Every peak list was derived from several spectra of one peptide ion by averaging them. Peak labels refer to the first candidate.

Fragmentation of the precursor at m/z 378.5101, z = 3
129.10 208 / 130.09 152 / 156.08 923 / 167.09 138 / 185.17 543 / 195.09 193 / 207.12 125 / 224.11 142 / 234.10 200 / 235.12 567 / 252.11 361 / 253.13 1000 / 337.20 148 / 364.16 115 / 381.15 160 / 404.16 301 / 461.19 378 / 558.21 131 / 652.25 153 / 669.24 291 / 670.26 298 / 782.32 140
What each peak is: {"y1": 156.08, "y2": 253.13, "y5": 670.26, "y6 2+": 404.16, "y8 2+": 461.19, "y2-H2O": 235.12, "y3-NH3": 364.16, "y5-H2O": 652.25, "a2": 185.17, "internal GH-CO": 167.09, "internal GH": 195.09, "internal GGH": 252.11, "internal GGHE": 381.15}
Candidate sequences:
  VLGGHEC[Carbamidomethyl]QPH, almost certain, 99%
Mods: carbamidomethylation on C7
Elemental formula: C47H72N16O15S
Theoretical neutral mass: 1132.5084 Da
Share of listed intensity explained: 77%
Bonds covered: 5 of 9
Protein match: Kallikrein-8 (KLK8, O60259)
Residues: 33-42
Protein's organism: Homo sapiens
Residues the ladder does not order: V1-L2, E6-Q8

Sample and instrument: Sampled organism(s): Homo sapiens. Tandem mass spectra were obtained by HCD.